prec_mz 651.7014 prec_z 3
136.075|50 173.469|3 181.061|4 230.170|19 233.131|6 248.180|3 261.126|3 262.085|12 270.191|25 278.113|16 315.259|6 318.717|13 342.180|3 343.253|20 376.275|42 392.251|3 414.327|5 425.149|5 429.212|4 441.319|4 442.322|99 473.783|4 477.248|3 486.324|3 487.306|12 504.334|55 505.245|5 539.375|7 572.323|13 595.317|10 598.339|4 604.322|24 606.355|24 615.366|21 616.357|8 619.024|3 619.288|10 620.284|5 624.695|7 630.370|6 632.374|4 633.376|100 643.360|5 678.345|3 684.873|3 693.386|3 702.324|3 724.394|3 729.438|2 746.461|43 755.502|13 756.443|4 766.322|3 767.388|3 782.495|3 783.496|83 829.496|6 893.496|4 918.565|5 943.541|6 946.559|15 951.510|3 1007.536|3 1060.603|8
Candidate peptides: {"[+229.1629]-IVPPFYNM[+15.9949]IEQK[+229.1629]": "very strong, 99%"}
Mods: a TMT 6/10/11-plex tag on the N-terminus, oxidation on M8 and a TMT 6/10/11-plex tag on K12; Elemental formula: C86[13C]8H147N17[15N]2O23S; Precursor error: -1.2 ppm; Bonds covered: 10 of 11; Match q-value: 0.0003; Protein: Aspartic-type endopeptidase-like protein (CTHT_0016370, G0S288); Residues: 205-216; Neutral mass: 1952.082 Da; Residues the ladder does not order: P4-F5
Fragment assignments: 136.075 -> Y immonium; 230.170 -> whole tag; 233.131 -> internal-M[+15.9949]I-CO; 261.126 -> internal-M[+15.9949]I; 262.085 -> internal-NM[+15.9949]; 278.113 -> internal-YN; 315.259 -> a1; 342.180 -> internal-PPF; 343.253 -> b1; 376.275 -> y1; 414.327 -> a2; 425.149 -> internal-YNM[+15.9949]; 442.322 -> b2; 486.324 -> y2-H2O; 487.306 -> y2-NH3; 504.334 -> y2; 505.245 -> internal-PPFY; 539.375 -> b3; 615.366 -> y3-H2O; 619.288 -> internal-PPFYN; 630.370 -> parent-CH4SO³⁺; 633.376 -> y3; 729.438 -> y4-NH3; 746.461 -> y4; 755.502 -> a5; 766.322 -> internal-PPFYNM[+15.9949]; 783.496 -> b5; 829.496 -> y5-CH4SO; 893.496 -> y5; 918.565 -> a6; 943.541 -> y6-CH4SO; 946.559 -> b6; 1007.536 -> y6; 1060.603 -> b7

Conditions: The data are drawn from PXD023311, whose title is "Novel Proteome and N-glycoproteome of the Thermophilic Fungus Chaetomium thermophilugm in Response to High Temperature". The biological source of the sample is Thermochaetoides thermophila. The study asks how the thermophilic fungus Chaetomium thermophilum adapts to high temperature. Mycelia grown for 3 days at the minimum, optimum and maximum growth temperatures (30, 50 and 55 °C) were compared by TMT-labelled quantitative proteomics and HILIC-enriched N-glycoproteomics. Sample details: strain: CGMCC 3.17990; material: mycelium; medium: CCM medium; time: 3 days growth; temperature: 30, 50 and 55 °C mixed in one TMT set; fraction: 17. Protease used: trypsin. Spectra were recorded on Q Exactive Plus using HCD fragmentation.